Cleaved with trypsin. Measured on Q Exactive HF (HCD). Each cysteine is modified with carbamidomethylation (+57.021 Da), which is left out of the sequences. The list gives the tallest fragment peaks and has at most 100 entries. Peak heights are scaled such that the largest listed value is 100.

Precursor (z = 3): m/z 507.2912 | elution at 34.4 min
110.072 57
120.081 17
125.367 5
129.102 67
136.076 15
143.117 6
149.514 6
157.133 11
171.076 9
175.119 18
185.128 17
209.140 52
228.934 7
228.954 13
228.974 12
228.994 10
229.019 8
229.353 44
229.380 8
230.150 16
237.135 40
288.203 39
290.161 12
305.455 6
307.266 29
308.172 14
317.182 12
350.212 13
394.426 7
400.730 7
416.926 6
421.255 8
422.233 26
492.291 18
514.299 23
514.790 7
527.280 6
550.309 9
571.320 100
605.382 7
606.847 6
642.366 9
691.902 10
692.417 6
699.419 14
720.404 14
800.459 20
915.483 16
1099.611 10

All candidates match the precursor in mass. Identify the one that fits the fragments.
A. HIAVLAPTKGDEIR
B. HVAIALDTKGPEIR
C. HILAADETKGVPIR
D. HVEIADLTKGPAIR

Choice B, HVAIALDTKGPEIR.

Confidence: 99%
Ion assignments:
ion	m/z
imm(H)	110.072
internal AI-28	157.133
y1	175.119
internal AI	185.128
a2	209.140
internal TK	230.150
b2	237.135
y2	288.203
b3-18	290.161
b3	308.172
y6^2	350.212
y7^2	400.730
b4	421.255
b5	492.291
y4	514.299
y9^2	514.790
y10^2	550.309
y5	571.320
b6	605.382
y11^2	606.847
y12^2	642.366
y13^2	691.902
y6	699.419
b7	720.404
y7	800.459
y8	915.483
y10	1099.611